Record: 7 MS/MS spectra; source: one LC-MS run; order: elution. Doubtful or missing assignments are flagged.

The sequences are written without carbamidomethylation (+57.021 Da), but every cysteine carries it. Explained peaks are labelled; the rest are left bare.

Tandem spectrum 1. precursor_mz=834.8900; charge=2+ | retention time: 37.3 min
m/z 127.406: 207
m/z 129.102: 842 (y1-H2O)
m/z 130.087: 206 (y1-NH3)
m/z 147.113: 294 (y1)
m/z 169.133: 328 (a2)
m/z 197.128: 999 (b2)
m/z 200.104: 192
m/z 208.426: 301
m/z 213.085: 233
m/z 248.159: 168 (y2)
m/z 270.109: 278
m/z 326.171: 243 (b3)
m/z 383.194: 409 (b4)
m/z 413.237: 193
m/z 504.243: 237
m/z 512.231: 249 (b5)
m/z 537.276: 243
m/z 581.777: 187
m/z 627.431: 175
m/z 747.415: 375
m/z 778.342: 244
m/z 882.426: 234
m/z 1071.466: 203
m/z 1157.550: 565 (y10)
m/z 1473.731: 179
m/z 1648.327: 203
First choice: (+26)-LGEGEGSMTKEEFTK (40%)
Measured neutral mass: 1667.765 Da

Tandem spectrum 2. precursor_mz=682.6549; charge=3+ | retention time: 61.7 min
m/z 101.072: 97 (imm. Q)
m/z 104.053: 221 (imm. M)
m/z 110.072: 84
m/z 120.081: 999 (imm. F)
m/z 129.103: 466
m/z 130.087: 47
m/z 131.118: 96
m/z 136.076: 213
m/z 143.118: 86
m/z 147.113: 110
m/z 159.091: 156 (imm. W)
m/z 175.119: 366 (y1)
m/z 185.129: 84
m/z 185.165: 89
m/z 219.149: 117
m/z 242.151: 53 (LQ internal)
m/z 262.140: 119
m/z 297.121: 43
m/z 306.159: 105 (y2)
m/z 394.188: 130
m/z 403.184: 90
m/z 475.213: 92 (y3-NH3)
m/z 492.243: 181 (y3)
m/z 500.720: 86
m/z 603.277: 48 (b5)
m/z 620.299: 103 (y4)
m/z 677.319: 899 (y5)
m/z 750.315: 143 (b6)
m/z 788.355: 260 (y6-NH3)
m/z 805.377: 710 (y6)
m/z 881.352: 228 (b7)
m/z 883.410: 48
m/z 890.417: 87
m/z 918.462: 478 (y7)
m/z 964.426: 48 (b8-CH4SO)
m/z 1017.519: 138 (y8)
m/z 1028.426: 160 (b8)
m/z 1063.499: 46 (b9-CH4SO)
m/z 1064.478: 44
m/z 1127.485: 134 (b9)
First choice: MKIDDM(ox)MFVLQGQWMR selected as M+1 (85%); M(ox)KIDDMMFVLQGQWMR selected as M+1 (10%)
Measured neutral mass: 2044.943 Da (M+1 peak)

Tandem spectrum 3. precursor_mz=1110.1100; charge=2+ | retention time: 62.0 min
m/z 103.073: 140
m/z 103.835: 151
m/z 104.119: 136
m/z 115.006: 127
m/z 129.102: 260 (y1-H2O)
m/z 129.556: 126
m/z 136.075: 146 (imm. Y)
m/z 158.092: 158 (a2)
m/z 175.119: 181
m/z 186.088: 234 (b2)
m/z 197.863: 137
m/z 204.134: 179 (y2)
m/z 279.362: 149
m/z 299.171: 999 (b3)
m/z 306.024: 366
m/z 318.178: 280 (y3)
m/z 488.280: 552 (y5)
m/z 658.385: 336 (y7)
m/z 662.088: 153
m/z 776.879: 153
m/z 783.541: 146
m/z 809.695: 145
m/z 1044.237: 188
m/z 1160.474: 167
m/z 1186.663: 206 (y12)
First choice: NAIIDDYKVTSQVLGLGINGK selected as M+1 (90%)
Measured neutral mass: 2218.205 Da (M+1 peak)

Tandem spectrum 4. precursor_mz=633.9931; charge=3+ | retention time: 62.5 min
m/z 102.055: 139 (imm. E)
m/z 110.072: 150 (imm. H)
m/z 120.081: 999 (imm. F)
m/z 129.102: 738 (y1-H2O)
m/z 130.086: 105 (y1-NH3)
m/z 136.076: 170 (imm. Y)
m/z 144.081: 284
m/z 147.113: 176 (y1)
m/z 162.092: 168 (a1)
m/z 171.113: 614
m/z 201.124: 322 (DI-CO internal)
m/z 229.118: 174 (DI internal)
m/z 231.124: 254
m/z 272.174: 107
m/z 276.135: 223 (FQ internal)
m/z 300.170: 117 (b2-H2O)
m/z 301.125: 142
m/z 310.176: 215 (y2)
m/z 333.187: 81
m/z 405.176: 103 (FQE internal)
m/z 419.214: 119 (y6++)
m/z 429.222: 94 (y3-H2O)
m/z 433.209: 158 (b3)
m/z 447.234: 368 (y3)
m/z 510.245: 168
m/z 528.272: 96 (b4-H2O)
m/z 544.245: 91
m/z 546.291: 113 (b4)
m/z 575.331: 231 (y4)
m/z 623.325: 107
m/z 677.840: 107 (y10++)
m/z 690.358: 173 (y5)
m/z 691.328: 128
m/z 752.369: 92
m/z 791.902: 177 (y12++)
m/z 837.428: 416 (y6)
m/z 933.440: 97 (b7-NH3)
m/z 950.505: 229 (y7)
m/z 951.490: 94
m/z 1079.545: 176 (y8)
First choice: (ac)-FKDIFQEIFDKHYK (85%)
Measured neutral mass: 1898.957 Da

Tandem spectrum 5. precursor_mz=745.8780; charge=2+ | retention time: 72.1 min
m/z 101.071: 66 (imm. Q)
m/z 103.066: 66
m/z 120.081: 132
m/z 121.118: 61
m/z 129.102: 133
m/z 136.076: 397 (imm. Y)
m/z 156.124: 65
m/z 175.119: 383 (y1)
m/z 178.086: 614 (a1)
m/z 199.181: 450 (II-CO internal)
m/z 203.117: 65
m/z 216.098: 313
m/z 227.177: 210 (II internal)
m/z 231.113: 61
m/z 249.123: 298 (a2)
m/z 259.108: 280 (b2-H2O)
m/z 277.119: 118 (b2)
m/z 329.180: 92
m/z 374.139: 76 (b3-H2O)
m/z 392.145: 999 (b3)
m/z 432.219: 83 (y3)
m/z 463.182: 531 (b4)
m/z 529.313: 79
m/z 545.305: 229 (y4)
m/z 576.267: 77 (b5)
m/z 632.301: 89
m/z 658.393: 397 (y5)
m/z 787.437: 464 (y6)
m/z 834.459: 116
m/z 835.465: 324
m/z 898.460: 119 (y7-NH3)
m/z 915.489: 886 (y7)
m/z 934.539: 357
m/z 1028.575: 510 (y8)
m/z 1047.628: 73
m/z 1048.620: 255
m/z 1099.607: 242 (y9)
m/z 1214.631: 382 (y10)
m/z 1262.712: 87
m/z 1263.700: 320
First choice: (ac)-YADALQEIIQER (85%)
Measured neutral mass: 1489.741 Da

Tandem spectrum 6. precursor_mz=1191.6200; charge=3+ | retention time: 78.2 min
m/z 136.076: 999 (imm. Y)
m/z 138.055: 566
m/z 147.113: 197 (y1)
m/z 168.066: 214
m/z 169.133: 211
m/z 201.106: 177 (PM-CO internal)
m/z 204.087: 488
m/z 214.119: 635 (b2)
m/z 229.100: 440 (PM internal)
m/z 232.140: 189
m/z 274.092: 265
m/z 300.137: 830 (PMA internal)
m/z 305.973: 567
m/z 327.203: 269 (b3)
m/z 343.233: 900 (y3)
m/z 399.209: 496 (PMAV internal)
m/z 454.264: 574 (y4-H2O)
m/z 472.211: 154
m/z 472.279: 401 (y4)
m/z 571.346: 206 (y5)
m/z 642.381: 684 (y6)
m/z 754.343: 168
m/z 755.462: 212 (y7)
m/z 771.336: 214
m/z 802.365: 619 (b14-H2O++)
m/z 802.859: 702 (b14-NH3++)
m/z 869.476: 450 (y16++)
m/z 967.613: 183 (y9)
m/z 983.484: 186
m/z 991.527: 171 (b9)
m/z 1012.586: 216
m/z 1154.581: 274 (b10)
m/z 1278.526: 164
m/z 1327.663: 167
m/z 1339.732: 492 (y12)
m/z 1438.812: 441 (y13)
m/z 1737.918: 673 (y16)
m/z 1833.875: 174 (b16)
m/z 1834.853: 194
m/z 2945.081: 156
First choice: VNIIGEHIDYCGYSVLPMAVEQDVLIAVEPVK selected as M+2 (90%)
Measured neutral mass: 3571.838 Da (M+2 peak)

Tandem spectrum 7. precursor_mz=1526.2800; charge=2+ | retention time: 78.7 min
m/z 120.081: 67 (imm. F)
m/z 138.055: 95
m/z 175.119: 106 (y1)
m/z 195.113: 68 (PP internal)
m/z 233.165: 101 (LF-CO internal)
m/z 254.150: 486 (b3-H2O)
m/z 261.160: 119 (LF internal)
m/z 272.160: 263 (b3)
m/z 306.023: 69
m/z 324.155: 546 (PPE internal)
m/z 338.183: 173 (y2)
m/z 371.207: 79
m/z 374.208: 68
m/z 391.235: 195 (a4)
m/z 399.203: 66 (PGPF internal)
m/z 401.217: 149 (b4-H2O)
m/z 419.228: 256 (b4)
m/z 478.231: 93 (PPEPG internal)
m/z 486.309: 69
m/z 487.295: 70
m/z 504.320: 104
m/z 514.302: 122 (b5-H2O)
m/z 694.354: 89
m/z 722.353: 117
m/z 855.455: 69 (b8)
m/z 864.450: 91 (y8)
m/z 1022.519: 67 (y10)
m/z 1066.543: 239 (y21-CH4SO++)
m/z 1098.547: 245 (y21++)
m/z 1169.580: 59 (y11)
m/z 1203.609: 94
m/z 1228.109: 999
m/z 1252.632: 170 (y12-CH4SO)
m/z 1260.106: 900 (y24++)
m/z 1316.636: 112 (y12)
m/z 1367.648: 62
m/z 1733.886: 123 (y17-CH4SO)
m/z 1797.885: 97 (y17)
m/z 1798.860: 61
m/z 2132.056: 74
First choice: GTLFLPPEPGPFPGIVDM(ox)FGTGGGLLEYR selected as M+1 (90%)
Measured neutral mass: 3050.545 Da (M+1 peak)

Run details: This sample is of Homo sapiens origin. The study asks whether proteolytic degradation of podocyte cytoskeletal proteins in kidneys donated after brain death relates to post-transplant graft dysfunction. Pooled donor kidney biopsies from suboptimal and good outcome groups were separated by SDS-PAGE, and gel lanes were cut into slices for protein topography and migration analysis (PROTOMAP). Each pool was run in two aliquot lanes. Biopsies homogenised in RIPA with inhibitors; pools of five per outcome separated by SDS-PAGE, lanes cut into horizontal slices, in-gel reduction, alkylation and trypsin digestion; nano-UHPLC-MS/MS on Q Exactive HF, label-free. Conditions of this sample: run type: fraction series; material: kidney cortex biopsy, pooled; fraction: gel slice 14. enzyme=trypsin. Instrument = Q Exactive HF.